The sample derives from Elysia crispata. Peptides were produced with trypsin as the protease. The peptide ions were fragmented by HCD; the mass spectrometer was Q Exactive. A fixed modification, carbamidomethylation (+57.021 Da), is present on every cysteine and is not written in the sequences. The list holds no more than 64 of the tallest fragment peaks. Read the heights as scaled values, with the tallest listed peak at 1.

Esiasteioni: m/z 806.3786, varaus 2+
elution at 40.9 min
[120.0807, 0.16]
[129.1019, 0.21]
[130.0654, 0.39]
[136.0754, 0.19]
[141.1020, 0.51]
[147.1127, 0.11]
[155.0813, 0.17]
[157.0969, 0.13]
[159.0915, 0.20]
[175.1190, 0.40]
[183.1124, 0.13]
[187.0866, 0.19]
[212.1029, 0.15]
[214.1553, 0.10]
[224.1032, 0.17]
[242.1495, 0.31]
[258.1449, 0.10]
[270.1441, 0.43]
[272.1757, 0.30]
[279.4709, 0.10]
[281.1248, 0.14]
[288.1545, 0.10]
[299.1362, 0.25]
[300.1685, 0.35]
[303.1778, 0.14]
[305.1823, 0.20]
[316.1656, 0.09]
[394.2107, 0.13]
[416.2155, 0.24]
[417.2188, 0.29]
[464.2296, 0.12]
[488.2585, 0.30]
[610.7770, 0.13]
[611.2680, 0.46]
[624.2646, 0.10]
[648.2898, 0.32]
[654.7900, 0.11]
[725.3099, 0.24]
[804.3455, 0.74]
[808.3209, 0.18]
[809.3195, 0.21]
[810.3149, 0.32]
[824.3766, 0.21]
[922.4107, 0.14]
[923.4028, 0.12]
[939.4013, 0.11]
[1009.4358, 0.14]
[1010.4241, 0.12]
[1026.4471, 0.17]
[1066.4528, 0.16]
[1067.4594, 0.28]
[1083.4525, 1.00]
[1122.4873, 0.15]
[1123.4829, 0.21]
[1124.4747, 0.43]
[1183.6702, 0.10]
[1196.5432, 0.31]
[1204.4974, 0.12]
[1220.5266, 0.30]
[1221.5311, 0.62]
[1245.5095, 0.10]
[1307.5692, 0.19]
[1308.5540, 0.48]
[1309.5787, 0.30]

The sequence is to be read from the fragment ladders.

The precursor ion (m/z 806.3786, charge 2+) has a neutral mass of 1610.743 Da.

y ladder as read from the C-terminus, with water plus a proton (19.018) as the base:
y1 175.1190: +156.1012 = R
y(n) 464.2296: +289.1106 = a gap, not read here
y(n) 624.2646: +160.0350 = C(+57.02)
y(n) 725.3099: +101.0453 = T
y(n) 824.3766: +99.0667 = V
y(n) 939.4013: +115.0247 = D
y(n) 1026.4471: +87.0458 = S
y(n) 1083.4525: +57.0054 = G
y(n) 1196.5432: +113.0907 = L/I
From: last y ion; to: whole peptide (MH+); difference: 415.21 = a gap, not read here

From the N-terminus, the b series, with one proton (1.007) as its origin:
b(n) 288.1545: +287.1472 = a gap consistent with M + R
b(n) 416.2155: +128.0610 = Q

The steps fix (287.1472 Da)QLGSDVTC(289.1106 Da)R, where a mass stands for residues that they leave open. I and L are not distinguished.

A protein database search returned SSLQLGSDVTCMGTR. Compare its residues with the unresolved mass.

SSL accounts for the 287.1472 gap (calc. 287.148).
MGT accounts for the 289.1106 gap (calc. 289.110).
The whole peptide comes to 1610.739 Da, against 1610.743 measured.

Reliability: 99%
Peak identities: y1 175.1190, int. LGS 258.1449, b3-H2O 270.1441, b3 288.1545, y3-NH3 316.1656, b4 416.2155, y4 464.2296, y5 624.2646, y6 725.3099, y7 824.3766, y8 939.4013, y9 1026.4471, y10 1083.4525, y11 1196.5432, y12-NH3 1307.5692